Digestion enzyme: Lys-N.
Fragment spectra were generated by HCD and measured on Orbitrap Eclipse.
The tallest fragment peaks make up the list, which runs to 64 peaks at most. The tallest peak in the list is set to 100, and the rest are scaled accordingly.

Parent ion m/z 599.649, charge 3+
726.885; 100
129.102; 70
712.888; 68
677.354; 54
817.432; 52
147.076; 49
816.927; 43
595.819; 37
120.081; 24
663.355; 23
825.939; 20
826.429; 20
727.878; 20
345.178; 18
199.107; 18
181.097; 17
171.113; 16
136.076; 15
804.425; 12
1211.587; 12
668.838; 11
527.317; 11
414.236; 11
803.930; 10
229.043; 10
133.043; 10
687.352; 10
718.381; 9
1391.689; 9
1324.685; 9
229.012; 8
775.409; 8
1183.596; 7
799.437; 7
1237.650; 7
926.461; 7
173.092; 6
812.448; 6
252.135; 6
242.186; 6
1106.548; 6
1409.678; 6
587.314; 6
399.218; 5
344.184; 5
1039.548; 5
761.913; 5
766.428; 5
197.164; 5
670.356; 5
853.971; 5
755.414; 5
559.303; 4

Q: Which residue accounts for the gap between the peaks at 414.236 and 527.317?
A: The difference is 113.081, which corresponds to leucine or isoleucine (L/I), residue mass 113.084.

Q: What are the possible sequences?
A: KLGDIC[+57.0215]FSLRYVPTAG
ID confidence: 99%

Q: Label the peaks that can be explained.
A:
- 120.081: immonium F
- 133.043: immonium C(cam)
- 136.076: immonium Y
- 147.076: y2+
- 171.113: int. LG
- 173.092: int. TA
- 199.107: b4-NH3++
- 242.186: b2+
- 344.184: b6++
- 345.178: y4+
- 414.236: b4+
- 527.317: b5+
- 587.314: b10-NH3++
- 595.819: b10++
- 668.838: b11-NH3++
- 677.354: b11++
- 687.352: b6+
- 718.381: b12-NH3++
- 726.885: b12++
- 775.409: b13++
- 816.927: b14-H2O++
- 817.432: b14-NH3++
- 825.939: b14++

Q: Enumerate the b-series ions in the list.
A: b2, b4, b5, b6, b10, b11, b12, b13 and b14.

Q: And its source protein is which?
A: Synaptotagmin-5 (SYT5, O00445), residues 239 to 254; the same sequence is also encoded elsewhere (other genes: 1).